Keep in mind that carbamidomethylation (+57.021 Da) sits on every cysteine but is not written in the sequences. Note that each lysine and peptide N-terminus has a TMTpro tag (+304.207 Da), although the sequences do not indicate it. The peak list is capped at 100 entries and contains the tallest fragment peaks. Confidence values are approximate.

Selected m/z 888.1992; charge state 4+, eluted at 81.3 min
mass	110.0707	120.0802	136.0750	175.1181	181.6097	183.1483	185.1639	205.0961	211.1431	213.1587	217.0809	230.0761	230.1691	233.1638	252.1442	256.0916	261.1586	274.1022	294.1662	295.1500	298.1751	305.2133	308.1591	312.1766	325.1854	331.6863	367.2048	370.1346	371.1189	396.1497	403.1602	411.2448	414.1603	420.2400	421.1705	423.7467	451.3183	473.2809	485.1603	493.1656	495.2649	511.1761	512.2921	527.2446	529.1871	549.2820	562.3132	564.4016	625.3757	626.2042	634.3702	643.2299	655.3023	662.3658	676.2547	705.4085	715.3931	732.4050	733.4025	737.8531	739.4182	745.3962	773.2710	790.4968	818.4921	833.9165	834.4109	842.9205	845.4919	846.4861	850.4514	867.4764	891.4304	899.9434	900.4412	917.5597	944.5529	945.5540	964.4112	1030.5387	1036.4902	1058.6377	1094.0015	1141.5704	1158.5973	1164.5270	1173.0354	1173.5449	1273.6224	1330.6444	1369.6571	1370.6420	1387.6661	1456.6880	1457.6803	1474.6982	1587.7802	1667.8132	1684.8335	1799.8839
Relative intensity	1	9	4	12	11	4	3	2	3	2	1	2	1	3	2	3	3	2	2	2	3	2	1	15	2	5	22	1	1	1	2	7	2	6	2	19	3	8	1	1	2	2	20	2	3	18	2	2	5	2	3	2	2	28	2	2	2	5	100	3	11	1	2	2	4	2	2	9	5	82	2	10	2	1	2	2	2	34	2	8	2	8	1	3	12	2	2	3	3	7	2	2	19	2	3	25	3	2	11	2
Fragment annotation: y1 +R (175.1181) | y2 +H (312.1766) | y3 +V (411.2448) | y4 +T (512.2921) | y5 +I (625.3757) | y6 +N (739.4182) | y7 +Q (867.4764) | y8 +Y (1030.5387) | y9 +Q (1158.5973) | y10 +D (1273.6224) | y11 +G (1330.6444) | y12 +G (1387.6661) | y13 +S (1474.6982) | y13(2+) (737.8531) | y14 +L (1587.7802) | y15 +P (1684.8335) | y15(2+) (842.9205) | y16(2+) +N (899.9434) | y19(2+) +GTD (1036.4902) | y20(2+) +D (1094.0015) | y22(2+) +GT (1173.0354) | b1 +D (420.2400) | b2 +E (549.2820) | b3 +I (662.3658) | b4 +A (733.4025) | b5 +L (846.4861) | b6 +V (945.5540) | b7 +L (1058.6377) | y2-H2O (294.1662) | y2-NH3 (295.1500) | y4-NH3 (495.2649) | y7-NH3 (850.4514) | y9-NH3 (1141.5704) | y12-H2O (1369.6571) | y12-NH3 (1370.6420) | y13-H2O (1456.6880) | y13-NH3 (1457.6803) | y15-NH3 (1667.8132) | y15-H2O(2+) (833.9165) | y15-NH3(2+) (834.4109) | y16-NH3(2+) (891.4304) | y22-NH3(2+) (1164.5270) | b4-H2O (715.3931) | a3 (634.3702) | a4 (705.4085) | a5 (818.4921) | a6 (917.5597) | internal PL-CO (183.1483) | internal LV-CO (185.1639) | internal FG (205.0961) | internal PL (211.1431) | internal LV (213.1587) | internal TD (217.0809) | internal DN (230.0761) | internal LF-CO (233.1638) | internal GTD-H2O (256.0916) | internal LF (261.1586) | internal GTD (274.1022) | internal PLS (298.1751) | internal NPL (325.1854) | internal FGTD (421.1705) | internal PLSGGD (527.2446) | imm(H) (110.0707) | imm(F) (120.0802) | imm(Y) (136.0750) | intact tag (305.2133) | y16(2+) isotope (900.4412) | y22(2+) isotope (1173.5449)
Sequence: DEIALVLFGTDGTDNPLSGGDQYQNITVHR
Est. probability: 99%
Modifications: only the fixed ones
Elemental formula: C148[13C]7H242N40[15N]2O53
Monoisotopic mass: 3548.7708 Da
Intensity explained: 83%
Bonds covered: 26 of 29
Protein: X-ray repair cross-complementing protein 5 (XRCC5, P13010)
Position in protein: 52-81
Order not fixed by the main ion series: G9-T10, G12-D14

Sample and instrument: The sample comes from Homo sapiens. Sample conditions: material: Merkel cell carcinoma cells. The digesting enzyme was trypsin. Instrument = Orbitrap Eclipse; fragmentation = HCD.